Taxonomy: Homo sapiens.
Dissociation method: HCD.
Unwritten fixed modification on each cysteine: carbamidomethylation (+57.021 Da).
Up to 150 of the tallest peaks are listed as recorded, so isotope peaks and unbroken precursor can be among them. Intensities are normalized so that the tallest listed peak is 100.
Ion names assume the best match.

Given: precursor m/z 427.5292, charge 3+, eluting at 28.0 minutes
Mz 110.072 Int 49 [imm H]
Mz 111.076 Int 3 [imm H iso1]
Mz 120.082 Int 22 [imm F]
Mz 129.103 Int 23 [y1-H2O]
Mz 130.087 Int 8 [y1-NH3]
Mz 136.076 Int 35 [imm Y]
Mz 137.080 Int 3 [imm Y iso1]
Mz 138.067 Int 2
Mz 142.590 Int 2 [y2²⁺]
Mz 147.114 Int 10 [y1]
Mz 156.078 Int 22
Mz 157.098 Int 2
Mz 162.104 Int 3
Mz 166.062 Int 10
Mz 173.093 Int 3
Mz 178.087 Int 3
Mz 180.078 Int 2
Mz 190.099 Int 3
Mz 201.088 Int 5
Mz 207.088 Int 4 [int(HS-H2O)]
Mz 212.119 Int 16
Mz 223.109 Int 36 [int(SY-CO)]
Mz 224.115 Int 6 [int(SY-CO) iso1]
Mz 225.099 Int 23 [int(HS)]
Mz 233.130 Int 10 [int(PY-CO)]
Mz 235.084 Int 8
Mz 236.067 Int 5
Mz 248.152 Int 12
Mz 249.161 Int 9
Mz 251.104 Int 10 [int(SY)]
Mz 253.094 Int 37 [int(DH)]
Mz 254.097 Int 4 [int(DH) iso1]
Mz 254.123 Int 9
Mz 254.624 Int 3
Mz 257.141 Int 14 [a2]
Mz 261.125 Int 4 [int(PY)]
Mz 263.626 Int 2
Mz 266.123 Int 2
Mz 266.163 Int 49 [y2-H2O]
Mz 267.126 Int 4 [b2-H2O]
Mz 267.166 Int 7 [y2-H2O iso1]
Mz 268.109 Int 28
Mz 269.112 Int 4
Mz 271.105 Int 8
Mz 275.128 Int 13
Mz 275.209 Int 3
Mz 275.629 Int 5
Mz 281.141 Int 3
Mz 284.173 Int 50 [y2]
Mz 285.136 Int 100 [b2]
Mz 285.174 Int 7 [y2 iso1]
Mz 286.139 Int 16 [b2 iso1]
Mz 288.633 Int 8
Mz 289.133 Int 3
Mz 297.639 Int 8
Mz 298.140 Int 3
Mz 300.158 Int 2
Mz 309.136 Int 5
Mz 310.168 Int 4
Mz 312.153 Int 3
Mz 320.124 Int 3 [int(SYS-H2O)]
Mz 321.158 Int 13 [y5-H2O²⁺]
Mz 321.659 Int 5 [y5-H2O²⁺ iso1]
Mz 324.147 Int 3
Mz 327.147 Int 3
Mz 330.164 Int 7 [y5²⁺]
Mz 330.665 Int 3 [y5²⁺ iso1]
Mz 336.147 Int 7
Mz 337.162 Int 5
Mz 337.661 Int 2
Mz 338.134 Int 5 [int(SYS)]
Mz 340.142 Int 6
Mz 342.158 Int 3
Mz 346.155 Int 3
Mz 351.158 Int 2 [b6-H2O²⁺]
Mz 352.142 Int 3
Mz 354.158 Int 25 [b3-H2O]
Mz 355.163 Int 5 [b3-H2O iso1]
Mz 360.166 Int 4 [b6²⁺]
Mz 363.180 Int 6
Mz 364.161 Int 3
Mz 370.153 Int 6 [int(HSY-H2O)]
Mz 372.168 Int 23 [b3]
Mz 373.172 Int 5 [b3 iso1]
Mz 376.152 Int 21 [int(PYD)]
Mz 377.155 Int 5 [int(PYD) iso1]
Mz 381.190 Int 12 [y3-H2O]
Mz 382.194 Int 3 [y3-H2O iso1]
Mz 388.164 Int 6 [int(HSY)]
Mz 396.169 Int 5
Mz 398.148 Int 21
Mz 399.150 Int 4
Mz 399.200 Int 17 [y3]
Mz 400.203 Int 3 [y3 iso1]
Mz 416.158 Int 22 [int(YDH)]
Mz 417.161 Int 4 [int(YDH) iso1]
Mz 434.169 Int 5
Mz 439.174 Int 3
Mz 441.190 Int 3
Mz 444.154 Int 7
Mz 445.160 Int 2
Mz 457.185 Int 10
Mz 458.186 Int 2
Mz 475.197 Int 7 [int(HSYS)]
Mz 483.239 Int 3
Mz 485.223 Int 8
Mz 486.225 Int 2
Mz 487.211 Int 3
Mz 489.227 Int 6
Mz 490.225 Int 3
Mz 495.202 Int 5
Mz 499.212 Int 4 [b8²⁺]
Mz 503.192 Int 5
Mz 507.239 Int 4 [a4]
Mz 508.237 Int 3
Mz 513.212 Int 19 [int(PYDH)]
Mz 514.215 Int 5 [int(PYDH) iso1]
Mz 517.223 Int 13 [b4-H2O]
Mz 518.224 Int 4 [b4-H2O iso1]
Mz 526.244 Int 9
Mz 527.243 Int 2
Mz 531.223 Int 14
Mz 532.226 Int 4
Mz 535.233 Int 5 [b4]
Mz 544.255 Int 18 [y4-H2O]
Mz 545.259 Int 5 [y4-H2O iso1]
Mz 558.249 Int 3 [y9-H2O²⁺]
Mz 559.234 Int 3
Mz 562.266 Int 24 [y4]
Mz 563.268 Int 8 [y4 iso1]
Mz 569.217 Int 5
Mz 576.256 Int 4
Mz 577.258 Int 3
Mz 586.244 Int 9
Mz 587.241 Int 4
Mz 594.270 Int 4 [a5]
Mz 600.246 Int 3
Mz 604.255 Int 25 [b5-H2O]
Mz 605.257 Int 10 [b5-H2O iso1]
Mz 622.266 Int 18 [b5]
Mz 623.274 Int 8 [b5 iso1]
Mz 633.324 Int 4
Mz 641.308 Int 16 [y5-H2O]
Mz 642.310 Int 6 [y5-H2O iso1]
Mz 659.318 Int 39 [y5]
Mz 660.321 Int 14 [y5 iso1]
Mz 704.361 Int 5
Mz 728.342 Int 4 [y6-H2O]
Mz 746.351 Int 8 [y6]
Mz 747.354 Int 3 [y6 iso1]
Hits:
1) FHSYSPYDHK: 99%
Precursor error: +2.8 ppm | Bond coverage: 8 of 9 | Source protein: Threonylcarbamoyladenosine tRNA methylthiotransferase (CDKAL1, Q5VV42) | Protein positions: 424-433 | Observed mass: 1279.566 Da